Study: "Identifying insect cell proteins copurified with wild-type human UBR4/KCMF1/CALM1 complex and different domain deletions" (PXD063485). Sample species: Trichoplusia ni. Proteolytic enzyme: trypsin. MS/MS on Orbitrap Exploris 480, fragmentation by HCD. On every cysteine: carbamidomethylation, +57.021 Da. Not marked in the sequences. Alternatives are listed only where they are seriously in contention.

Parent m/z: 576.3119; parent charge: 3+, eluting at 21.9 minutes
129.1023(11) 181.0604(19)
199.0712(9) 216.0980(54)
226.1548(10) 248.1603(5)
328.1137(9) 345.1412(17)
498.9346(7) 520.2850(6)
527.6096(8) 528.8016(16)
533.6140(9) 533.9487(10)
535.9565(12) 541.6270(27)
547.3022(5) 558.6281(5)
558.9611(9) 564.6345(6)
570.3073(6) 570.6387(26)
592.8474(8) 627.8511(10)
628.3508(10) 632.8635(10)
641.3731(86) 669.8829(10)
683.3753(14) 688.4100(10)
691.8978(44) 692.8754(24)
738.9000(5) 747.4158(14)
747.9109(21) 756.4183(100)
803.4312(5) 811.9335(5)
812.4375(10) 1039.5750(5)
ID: SQETPKPRDLASNRK
Confidence: very strong
Could also be: none
Chemical formula: C71H123N25O25 | Precursor error: +1.0 ppm | Share of listed intensity explained: 70% | Bonds covered: 8 of 14 | Protein: Venom dipeptidyl peptidase 4 (LOC113501552, A0A7E5WD01) | Protein positions: 576-590 | Neutral mass: 1725.914 Da | Residues the ladder does not order: P7-R8, L10-K15
Identified fragments: 129.1023 y1-18, 199.0712 b2-17, 216.0980 b2, 226.1548 PK internal, 328.1137 b3-17, 345.1412 b3, 520.2850 y9-17(2+), 528.8016 y9(2+), 547.3022 y14(3+), 570.3073 precursor-18(3+), 570.6387 precursor-17(3+), 592.8474 y10(2+), 632.8635 y11-17(2+), 641.3731 y11(2+), 688.4100 y6, 691.8978 y12(2+), 747.4158 y13-18(2+), 747.9109 y13-17(2+), 756.4183 y13(2+), 803.4312 y7, 811.9335 y14-17(2+)